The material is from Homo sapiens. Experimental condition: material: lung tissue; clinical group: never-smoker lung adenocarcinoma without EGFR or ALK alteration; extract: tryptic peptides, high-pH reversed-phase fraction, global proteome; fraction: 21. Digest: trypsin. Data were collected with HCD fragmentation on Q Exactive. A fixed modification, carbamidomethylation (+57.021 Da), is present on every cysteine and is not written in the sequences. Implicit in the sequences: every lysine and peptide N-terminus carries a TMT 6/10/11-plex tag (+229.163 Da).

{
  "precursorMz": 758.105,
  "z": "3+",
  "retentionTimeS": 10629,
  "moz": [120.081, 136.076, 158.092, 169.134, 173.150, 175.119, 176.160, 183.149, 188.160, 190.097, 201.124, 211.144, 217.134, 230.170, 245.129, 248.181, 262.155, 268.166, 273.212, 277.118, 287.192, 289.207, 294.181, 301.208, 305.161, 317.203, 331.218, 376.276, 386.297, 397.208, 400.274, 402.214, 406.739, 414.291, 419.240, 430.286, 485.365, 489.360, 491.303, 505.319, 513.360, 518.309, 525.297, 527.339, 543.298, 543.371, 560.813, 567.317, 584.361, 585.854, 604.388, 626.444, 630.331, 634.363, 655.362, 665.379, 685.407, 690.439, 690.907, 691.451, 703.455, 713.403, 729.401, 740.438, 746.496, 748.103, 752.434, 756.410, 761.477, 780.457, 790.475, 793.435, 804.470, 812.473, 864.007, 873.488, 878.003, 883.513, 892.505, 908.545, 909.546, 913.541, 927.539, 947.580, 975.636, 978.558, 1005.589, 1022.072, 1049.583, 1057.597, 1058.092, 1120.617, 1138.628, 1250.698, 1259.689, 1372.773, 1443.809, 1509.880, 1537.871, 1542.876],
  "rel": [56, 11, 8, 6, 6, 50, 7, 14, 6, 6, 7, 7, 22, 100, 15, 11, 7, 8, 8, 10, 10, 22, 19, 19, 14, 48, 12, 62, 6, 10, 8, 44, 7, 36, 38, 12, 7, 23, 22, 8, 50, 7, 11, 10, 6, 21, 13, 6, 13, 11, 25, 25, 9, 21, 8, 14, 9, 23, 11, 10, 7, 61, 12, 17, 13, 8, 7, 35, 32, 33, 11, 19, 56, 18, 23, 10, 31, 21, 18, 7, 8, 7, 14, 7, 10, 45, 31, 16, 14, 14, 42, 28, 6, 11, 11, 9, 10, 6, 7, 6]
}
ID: SPLGEVAIRDIVQFVPFR (near certain, 99%)
PTMs: only the fixed ones
Formula: C103[13C]4H171N26[15N]O27
Share of listed intensity explained: 55%
Source protein: Copine-3 (CPNE3, O75131)
Residues: 476-493
Precursor neutral mass: 2271.293 Da
Peak annotations:
y1 175.119
y3 419.240
y4 518.309
y5 665.379
y6 793.435
y7 892.505
y8 1005.589
y9 1120.617
y9²⁺ 560.813
y13²⁺ 780.457
y15²⁺ 873.488
y17²⁺ 978.558
b1 317.203
b3 527.339
b4 584.361
b5 713.403
b6 812.473
b7 883.513
b10²⁺ 634.363
b11²⁺ 690.907
b12²⁺ 740.438
b13²⁺ 804.470
b14²⁺ 878.003
b15²⁺ 927.539
y1-NH3 158.092
y2-NH3 305.161
y3-NH3 402.214
y10-NH3 1259.689
y11-NH3 1372.773
y12-NH3 1443.809
y13-NH3 1542.876
b10-NH3 1250.698
a1 289.207
a5 685.407
p-NH3³⁺ 752.434
internal-PL-CO 183.149
internal-PL 211.144
internal-PF-CO 217.134
internal-PF 245.129
internal-PLG 268.166
internal-PLGE 397.208
internal-PLGEVA 567.317
immonium F 120.081
cleaved tag 230.170